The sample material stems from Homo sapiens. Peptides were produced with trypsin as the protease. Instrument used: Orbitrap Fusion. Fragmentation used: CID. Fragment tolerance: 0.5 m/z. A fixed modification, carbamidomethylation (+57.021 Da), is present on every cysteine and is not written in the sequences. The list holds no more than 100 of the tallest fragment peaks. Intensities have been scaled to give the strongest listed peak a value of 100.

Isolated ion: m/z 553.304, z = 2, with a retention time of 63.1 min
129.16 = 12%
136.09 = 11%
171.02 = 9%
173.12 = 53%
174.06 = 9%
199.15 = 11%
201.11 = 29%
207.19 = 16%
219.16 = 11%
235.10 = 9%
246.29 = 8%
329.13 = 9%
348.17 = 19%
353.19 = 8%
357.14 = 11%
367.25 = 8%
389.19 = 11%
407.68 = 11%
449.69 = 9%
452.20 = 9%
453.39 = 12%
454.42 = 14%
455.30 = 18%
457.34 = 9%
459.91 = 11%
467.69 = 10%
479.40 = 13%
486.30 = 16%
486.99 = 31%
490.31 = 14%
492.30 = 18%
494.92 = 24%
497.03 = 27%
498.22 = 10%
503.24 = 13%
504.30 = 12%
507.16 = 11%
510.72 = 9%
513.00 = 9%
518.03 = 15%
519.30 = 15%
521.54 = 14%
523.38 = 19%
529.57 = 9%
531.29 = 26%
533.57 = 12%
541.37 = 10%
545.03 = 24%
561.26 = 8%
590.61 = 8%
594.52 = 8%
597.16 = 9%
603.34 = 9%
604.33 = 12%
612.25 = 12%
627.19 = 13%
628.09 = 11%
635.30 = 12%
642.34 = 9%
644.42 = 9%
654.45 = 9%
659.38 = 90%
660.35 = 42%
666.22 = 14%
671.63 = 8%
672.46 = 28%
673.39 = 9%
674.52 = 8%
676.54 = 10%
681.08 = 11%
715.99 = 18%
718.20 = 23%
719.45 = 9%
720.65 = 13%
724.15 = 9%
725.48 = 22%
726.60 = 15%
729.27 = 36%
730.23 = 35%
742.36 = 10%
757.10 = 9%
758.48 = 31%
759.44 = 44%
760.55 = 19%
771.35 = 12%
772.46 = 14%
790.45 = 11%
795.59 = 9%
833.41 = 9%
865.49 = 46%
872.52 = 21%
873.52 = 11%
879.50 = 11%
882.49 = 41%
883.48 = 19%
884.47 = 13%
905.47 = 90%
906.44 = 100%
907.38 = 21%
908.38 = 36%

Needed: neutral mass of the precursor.
The value is 1104.593 Da, the product of (m/z − 1.00728) and 2.

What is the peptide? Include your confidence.
- TVFVGNLEAR: firm

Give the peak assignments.
a2 173.12; b2 201.11; y2 246.29; b3 348.17; y3-H2O 357.14; b5-H2O 486.30; y6-NH3 642.34; y6 659.38; y6 M+1 660.35; y7 758.48; y8 905.47

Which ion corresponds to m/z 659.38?
Assignment for m/z 659.38: y6, i.e. the last 6 residues (GNLEAR), charge 1+.

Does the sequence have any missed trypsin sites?
None were missed.

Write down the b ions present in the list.
b2 and b3.